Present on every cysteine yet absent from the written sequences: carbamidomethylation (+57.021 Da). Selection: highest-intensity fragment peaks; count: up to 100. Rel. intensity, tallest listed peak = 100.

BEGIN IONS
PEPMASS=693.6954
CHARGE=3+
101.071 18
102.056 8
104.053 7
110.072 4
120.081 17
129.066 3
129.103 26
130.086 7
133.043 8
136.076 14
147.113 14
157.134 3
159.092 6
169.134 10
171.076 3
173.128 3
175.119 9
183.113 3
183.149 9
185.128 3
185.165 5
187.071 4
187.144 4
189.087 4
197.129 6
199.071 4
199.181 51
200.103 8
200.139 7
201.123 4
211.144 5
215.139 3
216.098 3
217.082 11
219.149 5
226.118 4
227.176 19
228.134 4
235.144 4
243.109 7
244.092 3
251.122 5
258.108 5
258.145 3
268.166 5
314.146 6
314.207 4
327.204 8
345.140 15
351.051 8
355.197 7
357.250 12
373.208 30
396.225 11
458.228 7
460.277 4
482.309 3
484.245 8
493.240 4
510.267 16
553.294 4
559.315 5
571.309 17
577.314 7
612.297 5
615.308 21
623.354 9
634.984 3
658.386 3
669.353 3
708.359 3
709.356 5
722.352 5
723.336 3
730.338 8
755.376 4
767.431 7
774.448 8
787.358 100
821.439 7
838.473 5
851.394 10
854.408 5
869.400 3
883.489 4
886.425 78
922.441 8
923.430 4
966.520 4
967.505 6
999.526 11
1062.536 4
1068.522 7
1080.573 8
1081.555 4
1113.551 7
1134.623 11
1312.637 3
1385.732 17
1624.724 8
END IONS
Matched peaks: 147.113 -> y1, 373.208 -> y3, 615.308 -> y5, 730.338 -> y6, 787.358 -> y7, 886.425 -> y8, 1113.551 -> y10, 1312.637 -> y12, 227.176 -> b2, 314.207 -> b3, 571.309 -> b5, 767.431 -> b7, 838.473 -> b8, 966.520 -> b9, 1080.573 -> b10, 129.103 -> y1-H2O, 130.086 -> y1-NH3, 258.145 -> y2-H2O, 355.197 -> y3-H2O, 484.245 -> y4-NH3, 869.400 -> y8-NH3, 612.297 -> y11-H2O²⁺, 553.294 -> b5-H2O, 821.439 -> b8-NH3, 199.181 -> a2, 169.134 -> int PV-CO, 173.128 -> int IS-CO, 183.113 -> int IS-H2O, 189.087 -> int SE-CO, 197.129 -> int PV, 199.071 -> int SE-H2O, 200.103 -> int AQ, 200.139 -> int NL-CO, 201.123 -> int IS, 217.082 -> int SE, 226.118 -> int QP, 228.134 -> int NL, 243.109 -> int QN, 258.108 -> int EQ, 268.166 -> int PVA, 314.146 -> int AQN, 327.204 -> int NLV, 345.140 -> int SEQ, 396.225 -> int QPVA, 458.228 -> int ISEQ, 510.267 -> int PVAQN, 623.354 -> int PVAQNL, 101.071 -> immonium Q, 102.056 -> immonium E
Candidate: LISEQPVAQNLVGDNQPT(fo)K
Match probability: 90%
PTMs: formylation on T18; Elemental formula: C89H147N25O32; Error: -0.0 ppm; Matched intensity: 67%; Bond coverage: 13 of 18; Taxon: Trypanosoma brucei; Measured neutral mass: 2078.064 Da; Residues the ladder does not order: E4-Q5, P6-V7, N15-Q16, P17-T18

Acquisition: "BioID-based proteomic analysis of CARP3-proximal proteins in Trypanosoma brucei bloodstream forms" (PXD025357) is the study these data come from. Origin (species): Trypanosoma brucei. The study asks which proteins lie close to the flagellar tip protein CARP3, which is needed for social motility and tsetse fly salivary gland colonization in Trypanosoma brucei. Sample conditions: material: cells; time: bloodstream form. Enzyme used for proteolysis: trypsin. The measurements were made on Q Exactive. Note that fragments of known charge are reported as if singly charged.